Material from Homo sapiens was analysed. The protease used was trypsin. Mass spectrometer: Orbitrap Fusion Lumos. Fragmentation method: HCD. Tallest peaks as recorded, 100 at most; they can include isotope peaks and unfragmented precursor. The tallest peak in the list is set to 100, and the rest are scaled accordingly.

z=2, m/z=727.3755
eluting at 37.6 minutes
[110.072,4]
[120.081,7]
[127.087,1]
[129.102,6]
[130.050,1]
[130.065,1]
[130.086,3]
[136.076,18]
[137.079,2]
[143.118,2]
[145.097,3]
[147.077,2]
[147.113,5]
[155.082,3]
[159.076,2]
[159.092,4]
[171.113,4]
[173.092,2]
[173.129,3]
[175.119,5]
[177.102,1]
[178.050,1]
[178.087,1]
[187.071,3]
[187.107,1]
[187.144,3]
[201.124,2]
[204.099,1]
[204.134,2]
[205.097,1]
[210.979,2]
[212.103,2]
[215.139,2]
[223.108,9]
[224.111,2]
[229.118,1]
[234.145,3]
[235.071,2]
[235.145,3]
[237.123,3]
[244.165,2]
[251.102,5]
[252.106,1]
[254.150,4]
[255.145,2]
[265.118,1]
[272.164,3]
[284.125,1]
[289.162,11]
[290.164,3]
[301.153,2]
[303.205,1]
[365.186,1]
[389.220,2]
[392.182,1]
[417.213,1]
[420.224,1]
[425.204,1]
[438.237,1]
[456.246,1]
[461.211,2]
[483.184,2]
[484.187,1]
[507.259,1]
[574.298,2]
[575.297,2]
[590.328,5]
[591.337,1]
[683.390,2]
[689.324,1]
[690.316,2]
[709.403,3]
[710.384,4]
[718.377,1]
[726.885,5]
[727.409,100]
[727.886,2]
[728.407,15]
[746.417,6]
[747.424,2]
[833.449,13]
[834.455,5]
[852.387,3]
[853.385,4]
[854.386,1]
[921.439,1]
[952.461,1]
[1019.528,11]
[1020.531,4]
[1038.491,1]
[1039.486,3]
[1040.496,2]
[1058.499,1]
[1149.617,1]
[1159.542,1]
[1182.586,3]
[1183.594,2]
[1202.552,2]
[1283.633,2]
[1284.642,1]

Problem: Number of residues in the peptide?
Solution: Length: 14 residues.

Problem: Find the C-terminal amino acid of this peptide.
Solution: Arginine, R.

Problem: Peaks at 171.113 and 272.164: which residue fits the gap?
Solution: That is a gap of 101.051, so it matches threonine (T) (residue mass 101.048).

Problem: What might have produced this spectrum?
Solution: {"VATYWSGVGLTGSR": 0.99}

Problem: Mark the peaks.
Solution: 175.12 -> y1, 420.22 -> y4, 590.33 -> y6, 746.42 -> y8, 833.45 -> y9, 1019.53 -> y10, 1182.59 -> y11, 1283.63 -> y12, 171.11 -> b2, 272.16 -> b3, 921.44 -> b9, 254.15 -> b3-H2O, 417.21 -> b4-H2O, 690.32 -> b6-H2O, 143.12 -> a2, 244.17 -> a3, 718.38 -> parent-H2O++, 301.15 -> internal SGVG, 136.08 -> immonium Y, 159.09 -> immonium W, 137.08 -> immonium Y isotope, 591.34 -> y6 isotope, 747.42 -> y8 isotope, 834.46 -> y9 isotope, 1020.53 -> y10 isotope, 1183.59 -> y11 isotope, 1284.64 -> y12 isotope

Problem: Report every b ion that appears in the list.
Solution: b2, b3 and b9.

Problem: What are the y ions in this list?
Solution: y1, y4, y6, y8, y9, y10, y11 and y12.

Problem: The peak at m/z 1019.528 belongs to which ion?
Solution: At m/z 1019.528 the ion is y10, which denotes the last 10 residues (WSGVGLTGSR), charge 1+.

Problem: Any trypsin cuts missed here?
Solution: Count: 0.